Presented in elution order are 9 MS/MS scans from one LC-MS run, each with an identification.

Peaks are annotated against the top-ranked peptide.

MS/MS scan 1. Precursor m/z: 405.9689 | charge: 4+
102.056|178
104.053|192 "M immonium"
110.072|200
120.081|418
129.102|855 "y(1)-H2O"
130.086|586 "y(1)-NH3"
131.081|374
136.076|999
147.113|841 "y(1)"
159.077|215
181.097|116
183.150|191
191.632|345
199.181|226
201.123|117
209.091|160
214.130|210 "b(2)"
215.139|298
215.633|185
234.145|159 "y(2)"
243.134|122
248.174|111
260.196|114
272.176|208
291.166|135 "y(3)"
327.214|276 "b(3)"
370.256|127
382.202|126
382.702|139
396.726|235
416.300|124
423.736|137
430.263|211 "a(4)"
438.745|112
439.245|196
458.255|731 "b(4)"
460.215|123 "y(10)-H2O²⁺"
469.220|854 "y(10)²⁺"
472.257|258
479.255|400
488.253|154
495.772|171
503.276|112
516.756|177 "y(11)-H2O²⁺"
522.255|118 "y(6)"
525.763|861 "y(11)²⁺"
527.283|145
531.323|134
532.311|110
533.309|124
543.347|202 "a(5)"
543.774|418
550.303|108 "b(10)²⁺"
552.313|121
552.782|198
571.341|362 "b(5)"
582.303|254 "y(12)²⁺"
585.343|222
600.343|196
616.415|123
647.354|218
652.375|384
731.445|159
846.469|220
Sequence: GRLMLLSRGDSGSGSK, probability 0.99
Calculated mass: 1619.8413 Da
Organism: Mus musculus

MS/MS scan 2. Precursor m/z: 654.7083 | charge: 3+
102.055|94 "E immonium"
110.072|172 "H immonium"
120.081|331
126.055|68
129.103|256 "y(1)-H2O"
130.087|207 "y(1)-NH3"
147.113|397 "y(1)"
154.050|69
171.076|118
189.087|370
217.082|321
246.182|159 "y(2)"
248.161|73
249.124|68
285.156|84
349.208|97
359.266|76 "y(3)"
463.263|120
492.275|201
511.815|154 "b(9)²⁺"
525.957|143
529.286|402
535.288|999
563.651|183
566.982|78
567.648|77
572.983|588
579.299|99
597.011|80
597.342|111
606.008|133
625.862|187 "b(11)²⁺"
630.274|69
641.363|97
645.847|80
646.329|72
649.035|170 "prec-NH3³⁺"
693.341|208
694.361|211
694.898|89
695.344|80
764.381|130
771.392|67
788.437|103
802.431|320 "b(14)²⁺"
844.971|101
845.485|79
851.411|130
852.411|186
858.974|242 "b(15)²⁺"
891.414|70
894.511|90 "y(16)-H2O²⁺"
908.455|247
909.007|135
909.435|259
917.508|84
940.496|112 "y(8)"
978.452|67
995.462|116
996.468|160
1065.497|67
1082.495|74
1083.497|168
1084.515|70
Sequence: RIRVGLQAQPMHSELVK, probability 0.90
Calculated mass: 1961.0993 Da
Organism: Mus musculus
Looks chimeric with: SENGLEFTSSGSANTETTK (3+), giving b(2) 217.082, y(2) 248.161, y(3) 349.208, y(5) 579.299, b(6) 630.274, y(6) 693.341, y(7) 764.381, y(8) 851.411, y(10) 995.462, y(11) 1082.495

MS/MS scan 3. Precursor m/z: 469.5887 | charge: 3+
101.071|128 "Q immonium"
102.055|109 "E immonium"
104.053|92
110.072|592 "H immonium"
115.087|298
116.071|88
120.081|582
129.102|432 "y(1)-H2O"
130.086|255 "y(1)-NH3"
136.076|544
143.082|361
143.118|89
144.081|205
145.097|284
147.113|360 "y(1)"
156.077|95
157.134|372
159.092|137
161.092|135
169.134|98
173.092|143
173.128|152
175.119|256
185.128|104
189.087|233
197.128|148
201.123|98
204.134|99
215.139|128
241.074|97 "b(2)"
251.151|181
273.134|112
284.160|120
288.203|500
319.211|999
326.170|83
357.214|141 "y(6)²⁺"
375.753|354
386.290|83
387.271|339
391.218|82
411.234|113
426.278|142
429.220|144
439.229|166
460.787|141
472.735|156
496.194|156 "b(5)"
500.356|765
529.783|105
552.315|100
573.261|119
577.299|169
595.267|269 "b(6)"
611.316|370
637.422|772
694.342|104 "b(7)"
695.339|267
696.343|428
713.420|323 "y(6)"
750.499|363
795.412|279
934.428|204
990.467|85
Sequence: HCPSAVVPVELQK, probability 0.90
Calculated mass: 1405.7388 Da
Organism: Mus musculus

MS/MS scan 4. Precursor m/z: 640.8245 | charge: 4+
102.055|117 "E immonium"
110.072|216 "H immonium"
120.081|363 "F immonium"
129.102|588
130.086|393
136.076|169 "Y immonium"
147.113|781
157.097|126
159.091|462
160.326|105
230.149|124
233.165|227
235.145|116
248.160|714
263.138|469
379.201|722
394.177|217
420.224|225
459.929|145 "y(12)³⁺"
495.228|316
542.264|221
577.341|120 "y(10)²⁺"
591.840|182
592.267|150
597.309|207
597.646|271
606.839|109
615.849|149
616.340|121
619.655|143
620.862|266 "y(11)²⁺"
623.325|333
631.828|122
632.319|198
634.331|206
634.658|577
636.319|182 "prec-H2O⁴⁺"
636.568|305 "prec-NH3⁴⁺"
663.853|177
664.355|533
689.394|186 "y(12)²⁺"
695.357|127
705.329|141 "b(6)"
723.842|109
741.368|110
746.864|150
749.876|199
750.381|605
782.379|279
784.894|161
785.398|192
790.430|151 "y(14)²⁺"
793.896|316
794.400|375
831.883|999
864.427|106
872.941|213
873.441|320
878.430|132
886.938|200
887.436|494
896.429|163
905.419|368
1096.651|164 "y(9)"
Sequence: FTRQGDFESDHSGYVRPLPVPR, probability 0.90
Calculated mass: 2559.2619 Da
Organism: Mus musculus

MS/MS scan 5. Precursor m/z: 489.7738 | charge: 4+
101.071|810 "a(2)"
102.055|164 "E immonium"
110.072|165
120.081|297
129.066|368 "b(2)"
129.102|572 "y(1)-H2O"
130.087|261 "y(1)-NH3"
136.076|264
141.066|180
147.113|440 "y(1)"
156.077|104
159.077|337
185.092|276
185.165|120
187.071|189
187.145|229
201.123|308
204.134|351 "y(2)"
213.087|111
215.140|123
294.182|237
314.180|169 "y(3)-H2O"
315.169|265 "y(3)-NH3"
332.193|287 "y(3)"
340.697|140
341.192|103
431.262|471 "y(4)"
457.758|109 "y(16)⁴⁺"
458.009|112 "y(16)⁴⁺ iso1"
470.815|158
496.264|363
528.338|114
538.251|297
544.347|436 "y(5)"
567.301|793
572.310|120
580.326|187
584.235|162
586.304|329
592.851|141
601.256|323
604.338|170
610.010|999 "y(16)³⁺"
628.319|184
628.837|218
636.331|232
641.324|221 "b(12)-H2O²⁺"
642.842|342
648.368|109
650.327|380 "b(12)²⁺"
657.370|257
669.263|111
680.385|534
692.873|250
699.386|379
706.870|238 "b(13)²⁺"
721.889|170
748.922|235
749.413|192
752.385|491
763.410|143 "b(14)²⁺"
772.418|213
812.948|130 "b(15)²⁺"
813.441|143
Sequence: GAPERILDRCSTILVQGK, probability 0.90
Calculated mass: 1955.0622 Da
Organism: Mus musculus

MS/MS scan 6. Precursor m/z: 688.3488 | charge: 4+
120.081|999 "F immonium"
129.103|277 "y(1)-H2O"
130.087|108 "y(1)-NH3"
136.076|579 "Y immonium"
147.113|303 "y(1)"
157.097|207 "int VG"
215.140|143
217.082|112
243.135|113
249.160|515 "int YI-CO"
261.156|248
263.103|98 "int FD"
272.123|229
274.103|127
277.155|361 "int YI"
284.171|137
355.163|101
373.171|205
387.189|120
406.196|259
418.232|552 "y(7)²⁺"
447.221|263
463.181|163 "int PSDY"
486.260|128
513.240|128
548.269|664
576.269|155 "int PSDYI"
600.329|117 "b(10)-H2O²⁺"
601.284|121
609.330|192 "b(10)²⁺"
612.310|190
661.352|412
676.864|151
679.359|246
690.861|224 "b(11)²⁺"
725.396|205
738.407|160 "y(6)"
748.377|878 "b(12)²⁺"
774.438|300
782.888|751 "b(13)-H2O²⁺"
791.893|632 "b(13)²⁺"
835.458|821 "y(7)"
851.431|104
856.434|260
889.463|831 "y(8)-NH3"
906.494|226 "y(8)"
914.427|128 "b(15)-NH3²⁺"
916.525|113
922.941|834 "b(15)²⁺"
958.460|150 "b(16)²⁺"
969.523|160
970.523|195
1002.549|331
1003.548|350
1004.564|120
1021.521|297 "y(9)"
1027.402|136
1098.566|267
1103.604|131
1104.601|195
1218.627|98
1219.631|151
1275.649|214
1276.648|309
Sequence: RLFRHYTVGSYDSFDAPSDYIIK, probability 0.90
Calculated mass: 2749.3500 Da
Organism: Mus musculus

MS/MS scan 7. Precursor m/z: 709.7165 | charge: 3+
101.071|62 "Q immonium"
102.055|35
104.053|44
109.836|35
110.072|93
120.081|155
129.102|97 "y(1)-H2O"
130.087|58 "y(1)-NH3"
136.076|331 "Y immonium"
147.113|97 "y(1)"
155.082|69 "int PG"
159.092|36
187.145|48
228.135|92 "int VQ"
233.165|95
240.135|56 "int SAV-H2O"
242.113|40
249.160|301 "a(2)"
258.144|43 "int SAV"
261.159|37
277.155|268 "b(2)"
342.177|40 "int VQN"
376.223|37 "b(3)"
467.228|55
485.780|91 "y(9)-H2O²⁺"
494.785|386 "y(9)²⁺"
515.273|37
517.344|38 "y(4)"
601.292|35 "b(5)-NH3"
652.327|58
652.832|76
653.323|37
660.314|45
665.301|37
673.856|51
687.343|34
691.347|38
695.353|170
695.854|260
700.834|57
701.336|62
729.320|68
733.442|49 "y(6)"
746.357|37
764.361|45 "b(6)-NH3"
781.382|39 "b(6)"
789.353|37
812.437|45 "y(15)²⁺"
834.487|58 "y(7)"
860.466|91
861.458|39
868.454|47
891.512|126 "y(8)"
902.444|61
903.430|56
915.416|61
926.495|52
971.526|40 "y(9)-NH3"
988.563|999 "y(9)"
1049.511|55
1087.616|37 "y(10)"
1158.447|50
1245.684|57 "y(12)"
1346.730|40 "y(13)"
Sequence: LYVQNYTSAVPGTCLTIRK, probability 0.99
Calculated mass: 2126.1194 Da
Organism: Mus musculus

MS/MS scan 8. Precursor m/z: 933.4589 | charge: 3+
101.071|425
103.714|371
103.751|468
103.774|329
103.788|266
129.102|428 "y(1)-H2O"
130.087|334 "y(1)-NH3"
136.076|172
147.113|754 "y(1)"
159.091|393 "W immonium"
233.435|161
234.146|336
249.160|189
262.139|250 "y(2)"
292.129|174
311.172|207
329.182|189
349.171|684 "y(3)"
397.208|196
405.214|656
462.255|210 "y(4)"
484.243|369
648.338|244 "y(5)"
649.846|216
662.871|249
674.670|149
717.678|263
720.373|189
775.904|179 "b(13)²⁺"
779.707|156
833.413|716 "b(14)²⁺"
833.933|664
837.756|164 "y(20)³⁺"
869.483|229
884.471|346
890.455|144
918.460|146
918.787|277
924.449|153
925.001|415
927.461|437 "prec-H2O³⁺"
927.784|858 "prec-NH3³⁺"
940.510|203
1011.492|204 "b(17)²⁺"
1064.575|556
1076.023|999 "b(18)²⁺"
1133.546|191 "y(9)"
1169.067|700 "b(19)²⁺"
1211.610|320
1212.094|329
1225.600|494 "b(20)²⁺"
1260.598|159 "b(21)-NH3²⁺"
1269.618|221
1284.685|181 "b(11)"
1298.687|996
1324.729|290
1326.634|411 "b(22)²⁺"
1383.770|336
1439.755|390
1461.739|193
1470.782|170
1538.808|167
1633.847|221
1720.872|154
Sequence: TGEVMRILPRMHEDINEEWISDK, probability 0.90
Calculated mass: 2797.3527 Da
Organism: Mus musculus
Looks chimeric with: VTQVDFLPREVVSYSK (2+), giving y(2) 234.146, b(3) 329.182, y(3) 397.208, y(4) 484.243, y(9) 1064.575, y(11) 1324.729, b(12) 1383.770, y(12) 1439.755

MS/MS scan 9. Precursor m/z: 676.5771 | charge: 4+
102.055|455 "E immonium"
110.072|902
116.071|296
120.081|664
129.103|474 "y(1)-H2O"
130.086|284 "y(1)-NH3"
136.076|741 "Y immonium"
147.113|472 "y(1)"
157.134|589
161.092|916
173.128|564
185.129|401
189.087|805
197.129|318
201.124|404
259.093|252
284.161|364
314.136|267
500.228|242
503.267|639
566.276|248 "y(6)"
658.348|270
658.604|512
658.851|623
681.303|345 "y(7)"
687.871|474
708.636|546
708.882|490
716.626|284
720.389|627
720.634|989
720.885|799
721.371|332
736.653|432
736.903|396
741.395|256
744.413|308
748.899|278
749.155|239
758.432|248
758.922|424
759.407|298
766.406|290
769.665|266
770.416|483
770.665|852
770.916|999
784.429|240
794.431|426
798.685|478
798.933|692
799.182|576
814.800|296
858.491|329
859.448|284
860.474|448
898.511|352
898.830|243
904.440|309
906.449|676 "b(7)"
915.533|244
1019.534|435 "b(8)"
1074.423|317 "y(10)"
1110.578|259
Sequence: YARLWSEIPSEIAIDDYDSSGTSK, probability 0.90
Calculated mass: 2702.2712 Da
Organism: Mus musculus

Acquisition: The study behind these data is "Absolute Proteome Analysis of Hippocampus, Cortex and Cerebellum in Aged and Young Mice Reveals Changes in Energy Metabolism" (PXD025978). The origin of the sample is Mus musculus. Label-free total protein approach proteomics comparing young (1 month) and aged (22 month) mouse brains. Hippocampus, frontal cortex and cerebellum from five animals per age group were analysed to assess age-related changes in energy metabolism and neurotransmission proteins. Conditions of this sample: strain: C57BL/10J; extract: SDS lysate, MED FASP LysC and trypsin digest. Proteins were proteolysed with trypsin. How were the spectra acquired? On Q Exactive HF, using HCD.